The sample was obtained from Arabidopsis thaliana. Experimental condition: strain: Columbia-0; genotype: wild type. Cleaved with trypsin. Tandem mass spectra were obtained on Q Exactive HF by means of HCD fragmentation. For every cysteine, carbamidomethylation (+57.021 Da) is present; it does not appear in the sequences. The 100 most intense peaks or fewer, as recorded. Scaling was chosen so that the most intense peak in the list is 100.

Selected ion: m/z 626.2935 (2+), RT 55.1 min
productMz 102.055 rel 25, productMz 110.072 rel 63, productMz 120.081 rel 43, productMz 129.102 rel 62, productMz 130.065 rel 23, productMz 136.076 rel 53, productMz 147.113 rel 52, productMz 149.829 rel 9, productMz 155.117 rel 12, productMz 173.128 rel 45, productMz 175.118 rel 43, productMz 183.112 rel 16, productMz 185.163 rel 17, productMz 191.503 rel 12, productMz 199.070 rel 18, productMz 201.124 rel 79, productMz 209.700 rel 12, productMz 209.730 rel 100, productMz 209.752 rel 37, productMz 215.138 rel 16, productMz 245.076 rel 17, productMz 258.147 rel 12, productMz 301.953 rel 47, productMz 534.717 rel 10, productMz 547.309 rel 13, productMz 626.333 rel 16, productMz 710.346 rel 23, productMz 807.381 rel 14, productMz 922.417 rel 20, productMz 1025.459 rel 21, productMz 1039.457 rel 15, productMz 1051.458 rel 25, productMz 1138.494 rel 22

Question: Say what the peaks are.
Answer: y1 147.113; y5 547.309; y8 922.417; y9 1051.458; y10 1138.494; b2 201.124; y1-H2O 129.102; b2-H2O 183.112; a2 173.128; immonium E 102.055

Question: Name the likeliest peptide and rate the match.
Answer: LSEDEMATIDK
Posterior probability: 0.99
Could also be: nothing close

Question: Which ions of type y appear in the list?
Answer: y1, y5, y8, y9 and y10.